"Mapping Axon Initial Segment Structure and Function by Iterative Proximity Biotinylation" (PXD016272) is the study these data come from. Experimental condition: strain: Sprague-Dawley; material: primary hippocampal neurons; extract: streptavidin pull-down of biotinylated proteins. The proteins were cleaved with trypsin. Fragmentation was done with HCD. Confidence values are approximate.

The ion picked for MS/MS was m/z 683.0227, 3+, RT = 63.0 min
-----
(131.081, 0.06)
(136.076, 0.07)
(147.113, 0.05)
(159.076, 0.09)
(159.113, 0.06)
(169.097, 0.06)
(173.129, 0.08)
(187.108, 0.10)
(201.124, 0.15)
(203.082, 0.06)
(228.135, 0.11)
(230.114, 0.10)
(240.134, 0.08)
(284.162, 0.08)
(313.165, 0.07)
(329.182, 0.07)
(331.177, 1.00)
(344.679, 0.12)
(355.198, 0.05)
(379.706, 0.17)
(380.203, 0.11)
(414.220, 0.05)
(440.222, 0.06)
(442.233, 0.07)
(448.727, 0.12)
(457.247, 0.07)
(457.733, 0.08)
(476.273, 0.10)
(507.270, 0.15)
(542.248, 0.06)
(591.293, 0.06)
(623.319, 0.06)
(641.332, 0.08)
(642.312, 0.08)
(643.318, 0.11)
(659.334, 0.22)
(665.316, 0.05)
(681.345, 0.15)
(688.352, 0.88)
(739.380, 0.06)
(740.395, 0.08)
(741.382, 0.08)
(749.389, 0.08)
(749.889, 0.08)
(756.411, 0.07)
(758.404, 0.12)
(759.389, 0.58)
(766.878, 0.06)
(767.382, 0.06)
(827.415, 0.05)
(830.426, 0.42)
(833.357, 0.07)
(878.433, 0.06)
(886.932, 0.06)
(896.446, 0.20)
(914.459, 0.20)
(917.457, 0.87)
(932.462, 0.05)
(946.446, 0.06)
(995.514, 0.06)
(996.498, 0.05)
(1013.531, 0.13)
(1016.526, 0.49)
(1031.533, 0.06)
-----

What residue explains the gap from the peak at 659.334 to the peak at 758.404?
Gap 99.070: valine (V), residue mass 99.068.

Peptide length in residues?
Residue count: 21.

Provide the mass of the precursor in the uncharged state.
2046.046 Da; that is (m/z − 1.00728) times 3.

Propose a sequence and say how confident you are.
ISTATNAVSSVVSAAPDTVEK (99%)

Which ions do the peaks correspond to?
  131.081 internal-SA-CO
  147.113 y1
  159.076 internal-SA
  159.113 internal-VS-CO
  169.097 internal-AP
  173.129 a2
  187.108 internal-VS
  201.124 b2
  230.114 internal-SAA
  240.134 internal-AAP
  284.162 b3-H2O
  329.182 internal-VSAA
  344.679 y6 2+
  355.198 b4-H2O
  476.273 y4
  542.248 internal-PDTVE
  591.293 y5
  641.332 b7-H2O
  642.312 b7-NH3
  659.334 b7
  688.352 y6
  740.395 b8-H2O
  741.382 b8-NH3
  758.404 b8
  759.389 y7
  830.426 y8
  914.459 b10-H2O
  917.457 y9
  932.462 b10
  1013.531 b11-H2O
  1016.526 y10
  1031.533 b11